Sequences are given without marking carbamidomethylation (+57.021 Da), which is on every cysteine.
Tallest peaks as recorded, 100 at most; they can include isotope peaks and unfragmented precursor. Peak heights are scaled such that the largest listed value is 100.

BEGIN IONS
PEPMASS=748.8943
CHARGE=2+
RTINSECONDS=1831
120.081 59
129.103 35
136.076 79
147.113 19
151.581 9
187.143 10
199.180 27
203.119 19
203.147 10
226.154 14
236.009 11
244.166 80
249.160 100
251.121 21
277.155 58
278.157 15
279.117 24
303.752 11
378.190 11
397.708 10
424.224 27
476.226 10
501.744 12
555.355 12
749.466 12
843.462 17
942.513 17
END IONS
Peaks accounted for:
immonium F	120.08
y1-H2O	129.10
immonium Y	136.08
y1	147.11
y2-H2O	226.15
y2	244.17
a2	249.16
internal FM-CO	251.12
b2	277.16
b2 isotope	278.16
internal FM	279.12
b3	424.22
y5	555.36
y8	843.46
Interpretation: YIFMVNSSPTIPK
Confidence in the match: 0.99
Formula: C70H109N15O19S
Calculated mass: 1495.7745 Da
Error: -0.3 ppm
Explained intensity: 77%
Bonds covered: 6 of 12
Protein: Vesicular-fusion protein SEC18 (H312_01155, A0A059F2H8)
Order not fixed by the main ion series: Y1-I2, M4-V5, N6-S8, P9-I11

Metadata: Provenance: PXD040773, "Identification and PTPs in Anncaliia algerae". Species of origin: Anncaliia algerae. The sample: material: purified polar tubes from germinated spores; extract: total extract: 2.5% SDS with 100 mM DTT. Digestion protease: trypsin. Instrument: Q Exactive HF (fragmentation by HCD).